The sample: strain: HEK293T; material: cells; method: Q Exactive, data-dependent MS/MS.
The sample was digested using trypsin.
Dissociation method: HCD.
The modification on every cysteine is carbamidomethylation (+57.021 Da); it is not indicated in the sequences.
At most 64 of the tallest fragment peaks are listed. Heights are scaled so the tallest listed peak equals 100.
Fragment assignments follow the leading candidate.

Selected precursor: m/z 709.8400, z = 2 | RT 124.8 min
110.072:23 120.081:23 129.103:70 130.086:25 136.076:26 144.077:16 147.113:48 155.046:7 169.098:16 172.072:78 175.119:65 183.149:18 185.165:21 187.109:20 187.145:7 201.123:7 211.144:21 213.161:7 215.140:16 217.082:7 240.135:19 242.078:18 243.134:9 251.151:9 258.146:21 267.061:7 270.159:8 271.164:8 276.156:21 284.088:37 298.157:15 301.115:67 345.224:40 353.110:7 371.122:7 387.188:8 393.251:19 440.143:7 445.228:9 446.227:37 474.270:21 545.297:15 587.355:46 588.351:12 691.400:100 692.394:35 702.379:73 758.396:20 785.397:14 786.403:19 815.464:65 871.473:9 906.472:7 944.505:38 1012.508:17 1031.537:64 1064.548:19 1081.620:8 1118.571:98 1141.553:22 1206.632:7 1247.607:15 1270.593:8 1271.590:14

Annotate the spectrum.
mz,ion
175.119,y1
345.224,y3
474.270,y4
587.355,y5
702.379,y6
815.464,y7
944.505,y8
1031.537,y9
1118.571,y10
1247.607,y11
172.072,b2
301.115,b3
155.046,b2-NH3
284.088,b3-NH3
371.122,b4-NH3
144.077,a2
215.140,internal EL-CO
217.082,internal ES
243.134,internal EL

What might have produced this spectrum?
NGESSELDLQ[Deamidated]GIR - near certain, 99%

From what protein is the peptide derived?
Protein canopy homolog 2 (CNPY2, Q9Y2B0), residues 112 to 124.

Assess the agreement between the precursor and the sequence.
Calculated m/z: 709.8415; error: -2.2 ppm.